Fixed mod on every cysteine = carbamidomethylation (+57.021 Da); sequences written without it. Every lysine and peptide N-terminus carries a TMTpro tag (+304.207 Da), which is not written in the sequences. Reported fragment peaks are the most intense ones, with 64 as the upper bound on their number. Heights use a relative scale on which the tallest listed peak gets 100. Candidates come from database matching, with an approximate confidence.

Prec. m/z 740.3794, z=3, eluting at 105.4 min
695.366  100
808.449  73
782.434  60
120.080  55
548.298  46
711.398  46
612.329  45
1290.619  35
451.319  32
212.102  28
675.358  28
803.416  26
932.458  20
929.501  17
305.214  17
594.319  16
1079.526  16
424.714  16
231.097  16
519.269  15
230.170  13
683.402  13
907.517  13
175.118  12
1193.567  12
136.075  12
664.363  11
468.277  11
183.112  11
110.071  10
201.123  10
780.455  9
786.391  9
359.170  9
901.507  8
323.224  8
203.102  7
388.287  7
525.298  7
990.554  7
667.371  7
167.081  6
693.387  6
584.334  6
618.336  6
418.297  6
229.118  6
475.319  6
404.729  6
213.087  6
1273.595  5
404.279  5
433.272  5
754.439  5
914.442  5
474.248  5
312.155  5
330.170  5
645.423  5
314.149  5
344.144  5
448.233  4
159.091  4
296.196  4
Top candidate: YGSVAFPNFEQGVACLR (0.99)
Mods: only the fixed ones; Elemental formula: C94[13C]7H152N24[15N]2O28S; Matched intensity: 54%; Bonds covered: 15 of 16; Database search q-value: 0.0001; Protein: Alkyldihydroxyacetonephosphate synthase, peroxisomal (Agps, Q8C0I1); Measured neutral mass: 2218.116 Da; Residues whose order the peaks leave open: C15-L16
Assigned peaks: {"b5": 782.434, "imm(F)": 120.080, "b4": 711.398, "b3": 612.329, "y11": 1290.619, "PN internal": 212.102, "y6": 675.358, "y7": 803.416, "y8": 932.458, "b6": 929.501, "cleaved tag": 305.214, "b3-H2O": 594.319, "y9": 1079.526, "y4": 519.269, "a4": 683.402, "y1": 175.118, "y10": 1193.567, "imm(Y)": 136.075, "b1": 468.277, "y7-NH3": 786.391, "FPN internal": 359.170, "a6": 901.507, "b2": 525.298, "b4-H2O": 693.387, "a3": 584.334, "y5": 618.336, "y11-NH3": 1273.595, "a5": 754.439, "y8-H2O": 914.442, "y3": 448.233}

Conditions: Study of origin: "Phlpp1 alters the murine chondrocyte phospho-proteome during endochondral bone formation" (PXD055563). Biological source: Mus musculus. Recorded for this sample: material: chondrocytes; extract: total protein (unenriched); fraction: 10. Protein digestion was performed with trypsin. Source instrument: Orbitrap Fusion Lumos.